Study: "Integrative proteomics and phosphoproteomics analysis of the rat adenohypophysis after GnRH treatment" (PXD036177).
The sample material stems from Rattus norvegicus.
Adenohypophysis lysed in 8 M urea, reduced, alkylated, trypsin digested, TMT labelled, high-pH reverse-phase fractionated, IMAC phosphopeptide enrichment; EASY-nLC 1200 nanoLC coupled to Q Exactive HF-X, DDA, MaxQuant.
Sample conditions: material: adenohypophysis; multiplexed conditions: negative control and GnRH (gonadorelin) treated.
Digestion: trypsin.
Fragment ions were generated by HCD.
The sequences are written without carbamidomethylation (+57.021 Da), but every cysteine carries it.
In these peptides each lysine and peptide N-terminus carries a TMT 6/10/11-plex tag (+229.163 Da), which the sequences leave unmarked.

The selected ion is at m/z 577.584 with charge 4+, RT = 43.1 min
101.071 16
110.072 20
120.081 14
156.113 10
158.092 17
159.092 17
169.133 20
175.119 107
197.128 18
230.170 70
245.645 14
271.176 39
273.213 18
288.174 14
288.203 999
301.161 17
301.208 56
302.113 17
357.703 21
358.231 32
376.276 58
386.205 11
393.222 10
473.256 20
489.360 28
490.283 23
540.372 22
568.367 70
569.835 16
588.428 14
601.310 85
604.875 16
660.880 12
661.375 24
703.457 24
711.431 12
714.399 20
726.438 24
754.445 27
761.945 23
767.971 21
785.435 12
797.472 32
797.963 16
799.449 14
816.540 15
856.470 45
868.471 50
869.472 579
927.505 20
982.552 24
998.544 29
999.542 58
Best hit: DQQLAALQQEHLDVIK
Assignment confidence: 0.99
PTMs: only the fixed ones
Backbone bonds with an ion: 10 of 15
Observed mass: 2306.307 Da
Peak assignments:
- y1, 376.276
- y2, 489.360
- y3, 588.428
- y4, 703.457
- y5, 816.540
- y11(2+), 761.945
- b2, 473.256
- b3, 601.310
- b4, 714.399
- b5, 785.435
- b6, 856.470
- y9-H2O(2+), 660.880
- y9-NH3(2+), 661.375
- imm Q, 101.071
- imm H, 110.072
- cleaved tag, 230.170